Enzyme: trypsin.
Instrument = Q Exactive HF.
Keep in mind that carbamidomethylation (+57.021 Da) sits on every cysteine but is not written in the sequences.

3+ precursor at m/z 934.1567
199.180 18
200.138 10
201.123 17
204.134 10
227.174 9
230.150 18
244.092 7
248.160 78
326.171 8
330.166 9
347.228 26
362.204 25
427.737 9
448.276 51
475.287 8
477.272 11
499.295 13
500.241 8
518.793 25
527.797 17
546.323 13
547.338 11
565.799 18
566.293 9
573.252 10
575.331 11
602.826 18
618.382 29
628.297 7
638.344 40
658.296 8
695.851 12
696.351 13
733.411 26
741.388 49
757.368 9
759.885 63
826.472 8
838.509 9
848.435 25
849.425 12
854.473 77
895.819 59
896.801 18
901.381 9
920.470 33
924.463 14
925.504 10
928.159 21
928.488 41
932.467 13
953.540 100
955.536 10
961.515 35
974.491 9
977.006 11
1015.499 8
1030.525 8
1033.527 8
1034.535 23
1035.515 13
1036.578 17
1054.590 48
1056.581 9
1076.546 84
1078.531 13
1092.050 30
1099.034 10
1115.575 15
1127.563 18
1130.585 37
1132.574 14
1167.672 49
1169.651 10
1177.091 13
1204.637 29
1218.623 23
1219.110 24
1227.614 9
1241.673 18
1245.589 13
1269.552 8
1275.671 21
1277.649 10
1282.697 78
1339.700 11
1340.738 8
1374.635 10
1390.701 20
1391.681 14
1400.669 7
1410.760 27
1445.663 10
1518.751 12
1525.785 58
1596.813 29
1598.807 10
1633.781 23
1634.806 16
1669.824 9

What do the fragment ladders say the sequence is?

For precursor m/z 934.1567 and charge 3+: neutral mass 2799.448 Da.

y-ion ladder, read starting at the C-terminus, from H2O plus a proton (19.018):
y2 248.160: +229.142 = a gap (could be K + T, in either order)
y3 347.228: +99.068 = V
y4 448.276: +101.048 = T
y5 547.338: +99.062 = V
y6 618.382: +71.044 = A
y7 733.411: +115.029 = D
y8 848.435: +115.024 = D
y9 961.515: +113.080 = L/I
y10 1076.546: +115.031 = D
y11 1204.637: +128.091 = K
y12 1275.671: +71.034 = A
y13 1390.701: +115.030 = D
y? 1518.751: +128.050 = a gap (could be Q, or A + G, in either order)
y? 1633.781: +115.030 = D
Whole peptide (MH+) minus the last y ion: 1166.67 = unidentified residues

Beginning at a proton (1.007), read the b ions from the N-terminus:
b? 500.241: +499.234 = unidentified residues
b? 628.297: +128.056 = Q
b? 741.388: +113.091 = L/I
b? 854.473: +113.085 = L/I
b? 953.540: +99.067 = V
b? 1054.590: +101.050 = T
b? 1167.672: +113.082 = L/I
b? 1282.697: +115.025 = D
b? 1339.700: +57.003 = G
b? 1596.813: +257.113 = a gap (could be A + W, or E + Q, in either order)

Between the cleavages of b 1339.700 and y 1390.701, by the precursor mass: 71.06 = A

So far the sequence reads [499.234]QLLVTLDGADAKDLDDAVTV[229.142], with masses in place of the unread parts. Mass does not tell L from I, so L stands for either.

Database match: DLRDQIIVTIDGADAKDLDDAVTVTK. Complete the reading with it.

- DLRD: calculated 499.239, observed 499.234
- TK: calculated 229.143, observed 229.142
The peptide's calculated mass is 2799.450 Da.

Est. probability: 0.99
Fragment matches: y2 = 248.160, y3 = 347.228, y4 = 448.276, y5 = 547.338, y6 = 618.382, y7 = 733.411, y8 = 848.435, y9 = 961.515, y10 = 1076.546, y11 = 1204.637, y11^2+ = 602.826, y12 = 1275.671, y12^2+ = 638.344, y13 = 1390.701, y13^2+ = 695.851, y15 = 1518.751, y15^2+ = 759.885, y16 = 1633.781, y18^2+ = 924.463, y20^2+ = 1030.525, y25^3+ = 895.819, b4 = 500.241, b5 = 628.297, b6 = 741.388, b7 = 854.473, b7^2+ = 427.737, b8 = 953.540, b8^2+ = 477.272, b9 = 1054.590, b9^2+ = 527.797, b10 = 1167.672, b11 = 1282.697, b12 = 1339.700, b13 = 1410.760, b14 = 1525.785, b15 = 1596.813, b17^2+ = 920.470, b18^2+ = 977.006, b19^2+ = 1034.535, b20^2+ = 1092.050, b21^2+ = 1127.563, b22^2+ = 1177.091, b23^2+ = 1227.614, y2-H2O = 230.150, y24-H2O^2+ = 1277.649, b9-H2O = 1036.578, b9-H2O^2+ = 518.793, b10-H2O^2+ = 575.331, b23-H2O^2+ = 1218.623, b23-NH3^2+ = 1219.110, a2 = 201.123, a7 = 826.472, precursor-H2O^3+ = 928.159, precursor-NH3^3+ = 928.488, internal-II-CO = 199.180, internal-AK = 200.138, internal-II = 227.174, internal-DQ = 244.092, internal-TID = 330.166, y13^2+ isotope = 696.351